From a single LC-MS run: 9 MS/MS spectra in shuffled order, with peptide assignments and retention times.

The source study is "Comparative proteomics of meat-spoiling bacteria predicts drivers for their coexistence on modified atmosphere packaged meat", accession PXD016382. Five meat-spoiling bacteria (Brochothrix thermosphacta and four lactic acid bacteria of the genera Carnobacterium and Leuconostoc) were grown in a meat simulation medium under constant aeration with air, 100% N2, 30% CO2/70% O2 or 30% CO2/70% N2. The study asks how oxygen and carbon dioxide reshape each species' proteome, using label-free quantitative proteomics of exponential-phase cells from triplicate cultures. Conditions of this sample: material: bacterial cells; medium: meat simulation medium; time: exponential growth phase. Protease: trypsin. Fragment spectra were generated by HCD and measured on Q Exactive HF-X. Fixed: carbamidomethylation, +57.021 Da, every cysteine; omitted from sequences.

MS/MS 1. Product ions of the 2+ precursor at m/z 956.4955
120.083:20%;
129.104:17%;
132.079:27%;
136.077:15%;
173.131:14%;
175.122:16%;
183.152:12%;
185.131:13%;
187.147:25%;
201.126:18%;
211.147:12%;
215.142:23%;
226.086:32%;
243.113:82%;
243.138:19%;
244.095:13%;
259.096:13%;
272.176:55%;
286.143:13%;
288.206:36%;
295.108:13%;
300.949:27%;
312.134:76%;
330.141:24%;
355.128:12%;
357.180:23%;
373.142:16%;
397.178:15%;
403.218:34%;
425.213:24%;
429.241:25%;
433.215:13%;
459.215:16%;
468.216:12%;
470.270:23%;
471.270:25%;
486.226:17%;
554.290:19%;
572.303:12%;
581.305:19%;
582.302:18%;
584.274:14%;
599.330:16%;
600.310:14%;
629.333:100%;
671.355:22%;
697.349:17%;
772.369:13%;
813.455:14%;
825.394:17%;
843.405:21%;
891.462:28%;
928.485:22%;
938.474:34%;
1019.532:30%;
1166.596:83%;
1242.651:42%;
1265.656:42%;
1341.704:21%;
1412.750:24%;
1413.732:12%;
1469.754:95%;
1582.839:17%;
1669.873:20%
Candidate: NQSIGFVFQNFNLMPR
Chance of being right: 99%
Peak labels:
120.08,immonium F
175.12,y1
226.09,b2-NH3
243.11,b2
272.18,y2
312.13,b3-H2O
330.14,b3
403.22,y3
891.46,y7
1019.53,y8
1166.60,y9
1265.66,y10
1469.75,y12
1582.84,y13
1669.87,y14
Recorded at 63.3 min

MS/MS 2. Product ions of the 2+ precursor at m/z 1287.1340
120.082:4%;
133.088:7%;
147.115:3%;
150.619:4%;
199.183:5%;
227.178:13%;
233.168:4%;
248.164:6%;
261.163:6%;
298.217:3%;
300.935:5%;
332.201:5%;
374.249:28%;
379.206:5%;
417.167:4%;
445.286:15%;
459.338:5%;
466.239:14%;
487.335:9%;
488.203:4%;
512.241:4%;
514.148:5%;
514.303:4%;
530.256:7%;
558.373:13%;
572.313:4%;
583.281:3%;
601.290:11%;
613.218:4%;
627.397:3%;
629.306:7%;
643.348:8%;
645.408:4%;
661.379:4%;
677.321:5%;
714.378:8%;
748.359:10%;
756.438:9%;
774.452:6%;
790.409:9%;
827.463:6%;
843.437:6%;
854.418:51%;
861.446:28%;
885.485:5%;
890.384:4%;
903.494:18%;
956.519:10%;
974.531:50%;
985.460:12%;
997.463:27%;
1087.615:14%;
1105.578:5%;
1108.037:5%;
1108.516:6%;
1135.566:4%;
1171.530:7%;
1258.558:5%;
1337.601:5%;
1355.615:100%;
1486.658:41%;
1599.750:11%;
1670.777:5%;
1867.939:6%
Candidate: IIFIASEEAIMPSGEMPQYSMTK
Chance of being right: 99%
Peak labels:
120.08,immonium F
147.12,y1
199.18,a2
227.18,b2
233.17,internal-IF-CO
248.16,y2
261.16,internal-IF
332.20,internal-FIA
374.25,b3
379.21,y3
417.17,internal-ASEE
445.29,internal-IFIA
459.34,a4
466.24,y4
487.34,b4
558.37,b5
627.40,b6-H2O
629.31,y5
645.41,b6
756.44,b7-H2O
774.45,b7
854.42,y7
885.49,b8-H2O
903.49,b8
956.52,b9-H2O
974.53,b9
985.46,y8
1087.62,b10
1171.53,y10
1258.56,y11
1337.60,y12-H2O
1355.62,y12
1486.66,y13
1599.75,y14
1670.78,y15
Recorded at 59.3 min

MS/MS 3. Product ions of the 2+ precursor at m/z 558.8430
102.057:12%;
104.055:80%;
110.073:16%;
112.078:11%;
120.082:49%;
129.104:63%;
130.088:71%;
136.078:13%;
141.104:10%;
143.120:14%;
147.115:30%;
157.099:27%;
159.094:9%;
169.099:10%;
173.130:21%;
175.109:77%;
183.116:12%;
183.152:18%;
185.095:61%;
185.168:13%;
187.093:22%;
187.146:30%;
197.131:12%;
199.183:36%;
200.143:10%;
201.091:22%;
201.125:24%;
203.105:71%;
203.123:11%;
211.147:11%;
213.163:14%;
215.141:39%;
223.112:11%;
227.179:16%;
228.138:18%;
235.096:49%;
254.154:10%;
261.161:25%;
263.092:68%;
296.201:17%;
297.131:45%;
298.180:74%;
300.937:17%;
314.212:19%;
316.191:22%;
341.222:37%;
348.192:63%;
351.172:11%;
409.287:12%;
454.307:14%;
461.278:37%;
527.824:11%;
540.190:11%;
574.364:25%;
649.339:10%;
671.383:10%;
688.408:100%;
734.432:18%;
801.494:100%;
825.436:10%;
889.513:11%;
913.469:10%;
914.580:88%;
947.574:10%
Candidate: TTLLNLLSNK
Chance of being right: 99%
Peak labels:
129.10,y1-H2O
130.09,y1-NH3
147.12,y1
173.13,internal-LS-CO
175.11,a2
183.12,internal-LS-H2O
185.10,b2-H2O
187.15,internal-TL-CO
197.13,internal-TL-H2O
199.18,internal-LL-CO
200.14,internal-LN-CO
201.13,internal-LS
203.11,b2
215.14,internal-TL
227.18,internal-LL
228.14,internal-LN
261.16,y2
296.20,internal-LLS-H2O
298.18,b3-H2O
314.21,internal-LLS
316.19,b3
341.22,internal-LLN
348.19,y3
454.31,internal-LLNL
461.28,y4
574.36,y5
671.38,y6-NH3
688.41,y6
801.49,y7
914.58,y8
Recorded at 57.1 min

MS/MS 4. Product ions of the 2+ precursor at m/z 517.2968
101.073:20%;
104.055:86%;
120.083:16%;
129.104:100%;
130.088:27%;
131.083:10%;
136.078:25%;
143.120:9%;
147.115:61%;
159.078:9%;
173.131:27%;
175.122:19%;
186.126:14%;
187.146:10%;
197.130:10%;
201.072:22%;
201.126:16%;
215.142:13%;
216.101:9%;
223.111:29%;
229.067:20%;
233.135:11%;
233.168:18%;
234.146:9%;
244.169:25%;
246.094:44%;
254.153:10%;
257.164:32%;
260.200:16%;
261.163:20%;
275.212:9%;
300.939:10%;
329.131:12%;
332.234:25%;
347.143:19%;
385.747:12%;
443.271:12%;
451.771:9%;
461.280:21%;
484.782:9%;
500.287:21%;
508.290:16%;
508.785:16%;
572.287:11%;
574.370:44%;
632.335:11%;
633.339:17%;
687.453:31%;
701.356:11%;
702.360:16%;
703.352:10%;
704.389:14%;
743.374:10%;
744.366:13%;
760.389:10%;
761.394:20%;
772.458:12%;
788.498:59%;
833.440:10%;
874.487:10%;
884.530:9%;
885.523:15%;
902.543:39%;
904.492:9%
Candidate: MNTLLEGKK
Chance of being right: 99%
Peak labels:
104.06,immonium M
129.10,y1-H2O
130.09,y1-NH3
147.12,y1
186.13,internal-GK
187.15,internal-TL-CO
197.13,internal-TL-H2O
215.14,internal-TL
216.10,internal-NT
229.07,b2-NH3
246.09,b2
275.21,y2
329.13,b3-H2O
332.23,y3
347.14,b3
385.75,y7-H2O^2+
443.27,y4-H2O
451.77,y8^2+
461.28,y4
508.29,p-H2O^2+
508.79,p-NH3^2+
574.37,y5
687.45,y6
702.36,b6
788.50,y7
884.53,y8-H2O
885.52,y8-NH3
902.54,y8
Recorded at 31.4 min

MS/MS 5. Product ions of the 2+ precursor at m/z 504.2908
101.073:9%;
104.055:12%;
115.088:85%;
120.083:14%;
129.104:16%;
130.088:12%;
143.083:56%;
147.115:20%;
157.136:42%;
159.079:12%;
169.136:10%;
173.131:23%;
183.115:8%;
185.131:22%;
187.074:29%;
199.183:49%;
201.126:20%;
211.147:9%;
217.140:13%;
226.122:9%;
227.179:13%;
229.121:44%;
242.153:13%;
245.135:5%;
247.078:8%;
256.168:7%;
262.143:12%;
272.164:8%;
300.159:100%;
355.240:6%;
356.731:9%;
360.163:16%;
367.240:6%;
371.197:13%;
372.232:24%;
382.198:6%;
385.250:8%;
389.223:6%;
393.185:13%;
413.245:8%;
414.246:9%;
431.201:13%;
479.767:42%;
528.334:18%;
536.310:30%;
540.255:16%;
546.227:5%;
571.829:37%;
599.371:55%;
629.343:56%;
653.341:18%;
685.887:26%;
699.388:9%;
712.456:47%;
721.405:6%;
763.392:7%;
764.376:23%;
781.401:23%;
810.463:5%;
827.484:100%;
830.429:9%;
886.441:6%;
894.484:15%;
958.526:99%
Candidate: ILQLFMDK
Chance of being right: 99%
Peak labels:
101.07,immonium Q
104.06,immonium M
120.08,immonium F
129.10,y1-H2O
130.09,y1-NH3
147.12,y1
199.18,a2
227.18,b2
262.14,y2
355.24,b3
382.20,y6-H2O^2+
393.19,y3
540.26,y4
653.34,y5
763.39,y6-H2O
764.38,y6-NH3
781.40,y6
894.48,y7
Probably mixed in: AALDALMDIARPQK/3 at m/z 504.95, with b2 143.08, b3 256.17, b4 371.20, y3 372.23, y4 528.33, y5 599.37, y6 712.46, y7 827.48, y8 958.53
Recorded at 54.3 min

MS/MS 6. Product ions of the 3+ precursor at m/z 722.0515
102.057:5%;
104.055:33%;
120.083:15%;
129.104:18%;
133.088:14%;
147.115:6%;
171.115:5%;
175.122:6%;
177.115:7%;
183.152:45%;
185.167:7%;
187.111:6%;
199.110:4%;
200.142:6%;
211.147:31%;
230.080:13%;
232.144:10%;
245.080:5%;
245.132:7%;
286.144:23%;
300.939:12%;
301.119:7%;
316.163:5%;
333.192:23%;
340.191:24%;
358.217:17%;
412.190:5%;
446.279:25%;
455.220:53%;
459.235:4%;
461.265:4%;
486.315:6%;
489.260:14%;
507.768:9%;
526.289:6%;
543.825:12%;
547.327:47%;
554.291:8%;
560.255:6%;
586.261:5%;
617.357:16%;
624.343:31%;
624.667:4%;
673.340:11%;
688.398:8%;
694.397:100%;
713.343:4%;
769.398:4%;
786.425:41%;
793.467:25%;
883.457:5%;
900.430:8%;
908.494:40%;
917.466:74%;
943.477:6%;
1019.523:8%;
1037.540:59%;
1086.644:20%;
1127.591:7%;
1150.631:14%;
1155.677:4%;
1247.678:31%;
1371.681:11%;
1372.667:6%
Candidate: DNAKPFLMPIEDVFTITGR
Chance of being right: 99%
Peak labels:
102.06,immonium E
104.06,immonium M
120.08,immonium F
175.12,y1
183.15,internal-PI-CO
200.14,internal-AK
211.15,internal-PI
230.08,b2
232.14,y2
245.08,internal-ED
245.13,internal-PF
301.12,b3
316.16,y3-NH3
333.19,y3
340.19,internal-PIE
358.22,internal-PFL
412.19,b4-NH3
446.28,y4
455.22,internal-PIED
459.24,b8^2+
486.32,internal-KPFL
489.26,internal-PFLM
507.77,b9^2+
547.33,y5
554.29,internal-PIEDV
624.34,y11^2+
673.34,b6
694.40,y6
769.40,b7-NH3
786.43,b7
793.47,y7
908.49,y8
917.47,b8
1019.52,y9-H2O
1037.54,y9
1150.63,y10
1247.68,y11
1371.68,b12
Recorded at 65.2 min

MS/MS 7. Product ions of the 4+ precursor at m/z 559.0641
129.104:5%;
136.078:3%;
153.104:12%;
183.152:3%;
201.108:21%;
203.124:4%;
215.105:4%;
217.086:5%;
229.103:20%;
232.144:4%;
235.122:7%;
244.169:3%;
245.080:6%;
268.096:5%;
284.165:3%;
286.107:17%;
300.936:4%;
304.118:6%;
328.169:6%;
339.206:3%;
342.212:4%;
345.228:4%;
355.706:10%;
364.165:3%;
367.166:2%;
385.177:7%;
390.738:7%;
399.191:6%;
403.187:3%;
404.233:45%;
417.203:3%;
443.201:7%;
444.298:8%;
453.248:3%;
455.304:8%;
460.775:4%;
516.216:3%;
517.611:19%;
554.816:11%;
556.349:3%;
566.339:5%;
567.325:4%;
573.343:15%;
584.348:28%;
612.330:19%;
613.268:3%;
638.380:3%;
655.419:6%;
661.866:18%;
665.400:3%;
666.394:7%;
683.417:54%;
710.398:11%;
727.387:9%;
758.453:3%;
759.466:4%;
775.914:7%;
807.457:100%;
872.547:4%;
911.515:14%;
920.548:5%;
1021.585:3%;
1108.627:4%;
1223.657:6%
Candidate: KNLVEVPMVDSTIPHEVIGR
Chance of being right: 99%
Peak labels:
201.11,internal-PM-CO
215.11,internal-VD
229.10,internal-PM
232.14,y2
235.12,internal-PH
284.17,b5-NH3^2+
286.11,internal-DST-H2O
304.12,internal-DST
339.21,b3-NH3
342.21,b6^2+
345.23,y3
355.71,y6^2+
364.17,internal-PHE
390.74,b7^2+
403.19,internal-VDST
404.23,y7^2+
417.20,internal-DSTI
443.20,internal-PMVD
444.30,y4
455.30,b4
460.78,y8^2+
517.61,y14^3+
554.82,y10^2+
556.35,a5
566.34,b5-H2O
567.33,b5-NH3
573.34,y5
584.35,b5
612.33,y11^2+
655.42,a6
661.87,y12^2+
666.39,b6-NH3
683.42,b6
710.40,y6
727.39,y13^2+
775.91,y14^2+
807.46,y7
911.52,b8
920.55,y8
1021.59,y9
1108.63,y10
1223.66,y11
Recorded at 51.5 min

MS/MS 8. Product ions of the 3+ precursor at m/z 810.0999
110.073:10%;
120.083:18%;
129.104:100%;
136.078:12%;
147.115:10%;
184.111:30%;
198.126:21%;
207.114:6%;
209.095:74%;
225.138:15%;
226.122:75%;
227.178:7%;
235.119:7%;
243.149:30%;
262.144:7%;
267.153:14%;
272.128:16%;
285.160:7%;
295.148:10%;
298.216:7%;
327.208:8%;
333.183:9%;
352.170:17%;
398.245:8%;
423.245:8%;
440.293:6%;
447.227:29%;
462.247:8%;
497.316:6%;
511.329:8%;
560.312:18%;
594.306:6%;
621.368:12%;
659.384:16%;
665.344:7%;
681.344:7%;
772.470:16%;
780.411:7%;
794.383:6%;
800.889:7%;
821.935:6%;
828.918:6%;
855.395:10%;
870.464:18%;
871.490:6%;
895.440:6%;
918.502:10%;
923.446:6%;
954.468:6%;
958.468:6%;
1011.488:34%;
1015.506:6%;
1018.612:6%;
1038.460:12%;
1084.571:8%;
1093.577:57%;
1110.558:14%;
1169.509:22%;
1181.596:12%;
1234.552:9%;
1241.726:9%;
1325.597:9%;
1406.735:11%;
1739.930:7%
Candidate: NKPTFTPHVDTGDFVIVINADK
Chance of being right: 99%
Peak labels:
110.07,immonium H
120.08,immonium F
129.10,y1-H2O
147.12,y1
225.14,b2-H2O
226.12,b2-NH3
243.15,b2
262.14,y2
327.21,internal-KPT
333.18,y3
352.17,internal-HVD
398.25,internal-VINA
423.25,b4-H2O
447.23,y4
462.25,b8^2+
560.31,y5
659.38,y6
681.34,internal-PTFTPH
772.47,y7
821.94,y15^2+
828.92,b15^2+
870.46,y16^2+
1018.61,y9
1084.57,y20-H2O^2+
1093.58,y20^2+
1406.74,y13
1739.93,y16
Probably mixed in: LLAAAAVGVTSDTFER/2 at m/z 810.94, with b2 227.18, b3 298.22, b5 440.29, b6 511.33, y7 855.40, y8 954.47, y9 1011.49, y10 1110.56, y11 1181.60
Recorded at 52.6 min

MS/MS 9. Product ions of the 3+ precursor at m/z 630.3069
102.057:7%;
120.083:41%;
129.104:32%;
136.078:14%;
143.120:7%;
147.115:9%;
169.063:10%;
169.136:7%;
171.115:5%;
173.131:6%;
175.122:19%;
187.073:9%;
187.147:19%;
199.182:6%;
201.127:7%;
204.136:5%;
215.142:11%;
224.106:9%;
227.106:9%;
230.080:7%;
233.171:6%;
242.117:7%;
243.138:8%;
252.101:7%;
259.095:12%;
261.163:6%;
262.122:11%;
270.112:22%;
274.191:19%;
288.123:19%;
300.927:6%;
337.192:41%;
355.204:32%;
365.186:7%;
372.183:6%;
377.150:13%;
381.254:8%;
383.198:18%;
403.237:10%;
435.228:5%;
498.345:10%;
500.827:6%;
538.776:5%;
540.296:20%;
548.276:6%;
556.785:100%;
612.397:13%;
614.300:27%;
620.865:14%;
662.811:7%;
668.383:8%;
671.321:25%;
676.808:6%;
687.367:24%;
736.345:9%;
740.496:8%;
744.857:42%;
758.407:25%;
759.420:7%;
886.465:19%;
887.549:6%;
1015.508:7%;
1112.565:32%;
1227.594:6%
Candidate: EGTIFNDPEQAFHEVR
Chance of being right: 99%
Peak labels:
102.06,a1
120.08,immonium F
169.06,b2-H2O
175.12,y1
187.07,b2
187.15,internal-TI-CO
215.14,internal-TI
227.11,internal-PE
230.08,internal-ND
261.16,internal-IF
262.12,internal-FN
270.11,b3-H2O
274.19,y2
288.12,b3
377.15,internal-FND
383.20,b4-H2O
403.24,y3
540.30,y4
548.28,b5
556.79,y9^2+
614.30,y10^2+
662.81,y11-NH3^2+
671.32,y11^2+
687.37,y5
736.35,y12-NH3^2+
744.86,y12^2+
758.41,y6
886.47,y7
1015.51,y8
1112.57,y9
1227.59,y10
Recorded at 50.3 min